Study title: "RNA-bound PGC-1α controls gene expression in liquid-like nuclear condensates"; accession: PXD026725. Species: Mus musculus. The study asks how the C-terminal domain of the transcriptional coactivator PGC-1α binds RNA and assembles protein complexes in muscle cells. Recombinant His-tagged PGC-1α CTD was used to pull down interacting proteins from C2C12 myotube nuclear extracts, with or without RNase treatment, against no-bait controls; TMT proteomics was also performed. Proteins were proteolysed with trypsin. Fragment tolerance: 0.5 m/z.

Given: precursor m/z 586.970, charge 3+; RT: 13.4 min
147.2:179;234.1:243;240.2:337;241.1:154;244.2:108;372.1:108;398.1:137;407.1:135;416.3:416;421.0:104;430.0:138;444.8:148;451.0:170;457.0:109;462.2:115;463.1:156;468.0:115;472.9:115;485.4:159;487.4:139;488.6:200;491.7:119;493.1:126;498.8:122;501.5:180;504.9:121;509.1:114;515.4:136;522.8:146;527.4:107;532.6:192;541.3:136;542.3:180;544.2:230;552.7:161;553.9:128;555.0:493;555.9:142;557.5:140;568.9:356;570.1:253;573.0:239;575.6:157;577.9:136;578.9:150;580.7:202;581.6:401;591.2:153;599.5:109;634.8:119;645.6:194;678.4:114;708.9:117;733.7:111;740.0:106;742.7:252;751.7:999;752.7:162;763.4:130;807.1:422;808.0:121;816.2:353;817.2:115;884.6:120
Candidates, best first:
1) KAGKTEQDDNQKPTAK	99%
Mods: none
Monoisotopic mass: 1757.8908 Da
Intensity explained: 30%
Bond coverage: 7 of 15
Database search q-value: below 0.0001
From protein: Coiled-coil domain-containing protein 80 (Ccdc80, Q8R2G6)
Position in protein: 586-601
Precursor neutral mass: 1757.888 Da
Annotated peaks: 147.2 (y1+) | 240.2 (b3-NH3+) | 416.3 (y4+) | 430.0 (b8++) | 487.4 (b9++) | 527.4 (y5-NH3+) | 544.2 (y5+ or b10++) | 573.0 (y10++) | 751.7 (y13++) | 807.1 (b15++) | 816.2 (y15++)